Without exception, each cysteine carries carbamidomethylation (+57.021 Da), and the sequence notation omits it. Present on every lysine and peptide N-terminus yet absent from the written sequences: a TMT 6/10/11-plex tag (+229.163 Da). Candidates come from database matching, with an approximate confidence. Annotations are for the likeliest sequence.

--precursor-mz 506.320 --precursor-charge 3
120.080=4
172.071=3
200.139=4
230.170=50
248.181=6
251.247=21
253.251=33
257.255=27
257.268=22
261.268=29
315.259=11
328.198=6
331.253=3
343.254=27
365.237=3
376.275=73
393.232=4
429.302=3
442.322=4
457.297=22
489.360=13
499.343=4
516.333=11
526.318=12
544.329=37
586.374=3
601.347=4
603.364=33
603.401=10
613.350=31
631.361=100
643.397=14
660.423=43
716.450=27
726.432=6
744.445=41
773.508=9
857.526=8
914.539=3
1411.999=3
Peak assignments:
y1 +K: 376.275
y2 +I: 489.360
y3 +N: 603.401
y4 +G: 660.423
y5 +L: 773.508
b1 +L: 343.254
b2 +N: 457.297
b3 +S: 544.329
b4 +S: 631.361
b5 +I: 744.445
b6 +L: 857.526
y3-NH3: 586.374
y4-NH3: 643.397
b3-H2O: 526.318
b4-H2O: 613.350
b5-H2O: 726.432
a1: 315.259
a2: 429.302
a3: 516.333
a4: 603.364
a5: 716.450
internal GN: 172.071
whole tag: 230.170
Top candidate: LNSSILGNIK [0.99]
PTMs: only the fixed ones | Formula: C62[13C]8H123N15[15N]2O19 | Matched intensity: 77% | Stretches of unproven order: none

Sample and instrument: The sample comes from Mytilus galloprovincialis. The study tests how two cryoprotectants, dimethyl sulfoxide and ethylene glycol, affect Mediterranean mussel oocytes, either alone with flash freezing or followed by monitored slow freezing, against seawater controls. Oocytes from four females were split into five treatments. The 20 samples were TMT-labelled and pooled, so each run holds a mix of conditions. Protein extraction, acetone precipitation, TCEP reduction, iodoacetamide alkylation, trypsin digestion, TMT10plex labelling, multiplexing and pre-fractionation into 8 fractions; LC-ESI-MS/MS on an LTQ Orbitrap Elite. Sample details: material: oocytes; multiplexed conditions: seawater control, DMSO 1.5 M, ethylene glycol 1.5 M, each cryoprotectant with flash freezing or monitored slow freezing; fraction: 8. Proteolytic enzyme: trypsin. The instrument used was LTQ Orbitrap Elite.